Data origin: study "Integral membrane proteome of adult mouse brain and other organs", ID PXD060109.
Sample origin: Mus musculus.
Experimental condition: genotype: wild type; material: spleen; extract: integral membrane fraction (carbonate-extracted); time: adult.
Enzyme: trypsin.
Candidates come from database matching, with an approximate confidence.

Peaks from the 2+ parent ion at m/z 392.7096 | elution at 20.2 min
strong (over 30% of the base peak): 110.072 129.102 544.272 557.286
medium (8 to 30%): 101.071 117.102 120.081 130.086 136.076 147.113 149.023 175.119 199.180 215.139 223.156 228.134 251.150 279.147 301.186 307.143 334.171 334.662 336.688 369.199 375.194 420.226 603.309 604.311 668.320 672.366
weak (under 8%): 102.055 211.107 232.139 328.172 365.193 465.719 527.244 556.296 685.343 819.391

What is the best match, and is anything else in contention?
GIGHLC(cam)K
Confidence in the match: high
Close rivals: n/a

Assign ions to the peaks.
129.102,y1-H2O
557.286,y4
110.072,imm. H
307.143,y2
147.113,y1
130.086,y1-NH3
420.226,y3
279.147,y4(2+)
228.134,b3
365.193,b4